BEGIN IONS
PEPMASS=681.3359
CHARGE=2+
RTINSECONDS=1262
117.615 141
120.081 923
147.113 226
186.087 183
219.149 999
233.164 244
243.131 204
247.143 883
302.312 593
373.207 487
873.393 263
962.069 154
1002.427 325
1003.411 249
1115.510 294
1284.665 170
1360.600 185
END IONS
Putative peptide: VFIEGQEGEPEK
Match probability: 90%
Theoretical neutral mass: 1360.6511 Da | Precursor mass error: +4.5 ppm | Backbone bonds with an ion: 5 of 11 | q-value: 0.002 | Order not shown by the fragments: V1-F2, G5-E9, P10-E11
Annotated peaks:
| m/z | ion |
|---|---|
| 147.113 | y1 |
| 373.207 | y3 |
| 873.393 | y8 |
| 1002.427 | y9 |
| 1115.510 | y10 |
| 247.143 | b2 |
| 219.149 | a2 |
| 186.087 | int(GQ) |
| 243.131 | int(IE) |
| 120.081 | F immonium |

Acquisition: The study covers Hordeum vulgare and Rhizopus arrhizus. Recorded for this sample: treatment: solid-state fermentation with Rhizopus oryzae; material: brewer's spent grain. The enzyme used for digestion was trypsin. Note that the data were acquired on Q Exactive HF with HCD fragmentation.